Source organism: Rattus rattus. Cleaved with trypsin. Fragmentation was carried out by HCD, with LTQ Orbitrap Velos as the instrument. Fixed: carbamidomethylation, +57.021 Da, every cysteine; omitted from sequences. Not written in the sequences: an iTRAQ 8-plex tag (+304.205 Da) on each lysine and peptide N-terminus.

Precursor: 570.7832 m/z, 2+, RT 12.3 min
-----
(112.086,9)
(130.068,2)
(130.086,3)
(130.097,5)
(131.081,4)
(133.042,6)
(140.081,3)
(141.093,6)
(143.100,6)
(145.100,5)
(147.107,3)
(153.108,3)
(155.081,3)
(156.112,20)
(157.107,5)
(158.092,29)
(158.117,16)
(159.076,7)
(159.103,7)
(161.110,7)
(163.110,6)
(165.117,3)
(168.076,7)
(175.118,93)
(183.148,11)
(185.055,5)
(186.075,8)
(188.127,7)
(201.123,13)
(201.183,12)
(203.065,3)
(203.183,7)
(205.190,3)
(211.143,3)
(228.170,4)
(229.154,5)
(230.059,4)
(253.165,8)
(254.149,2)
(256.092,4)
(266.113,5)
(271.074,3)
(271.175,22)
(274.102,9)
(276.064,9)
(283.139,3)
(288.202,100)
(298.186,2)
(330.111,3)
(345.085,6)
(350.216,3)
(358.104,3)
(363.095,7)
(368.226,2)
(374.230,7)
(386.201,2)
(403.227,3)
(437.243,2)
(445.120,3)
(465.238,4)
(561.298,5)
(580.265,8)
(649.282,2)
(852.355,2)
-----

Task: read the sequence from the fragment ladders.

Precursor m/z 570.7832 at 2+ works out to 1139.552 Da neutral mass.

Starting from water plus a proton (19.018), the y series reads from the C-terminus:
y1 175.118: +156.100 = R
y2 288.202: +113.084 = L/I
y3 403.227: +115.025 = D
y5 561.298: +158.071 = a gap that may be A + S, or G + T (this step gives no order)
MH+ minus the last y ion: 579.26 = a gap that may be C(+57.02) + D, after taking off the terminal +304.21 (this step gives no order)

b ions: N-terminus first, starting mass one proton (1.007):
b1 465.238: +464.231 = C(+57.02) with the terminal +304.21
b2 580.265: +115.027 = D

The steps fix CD[158.071]DLR, where a mass stands for residues that they leave open. L = Leu or Ile.

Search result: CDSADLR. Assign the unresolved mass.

SA weighs 158.069, for the gap of 158.071.
Peptide mass: 1139.555 Da (calculated).

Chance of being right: 0.99
Fragment matches: 288.202 [y2], 175.118 [y1], 158.092 [y1-17], 271.175 [y2-17], 274.102 [internal DSA], 112.086 [imm R-17], 580.265 [b2], 159.076 [internal SA], 133.042 [imm C(cam)], 185.055 [internal DS-18], 561.298 [y5], 157.107 [y1-18], 465.238 [b1], 131.081 [internal SA-28], 256.092 [internal DSA-18], 203.065 [internal DS], 403.227 [y3], 437.243 [a1], 386.201 [y3-17], 649.282 [b3-18]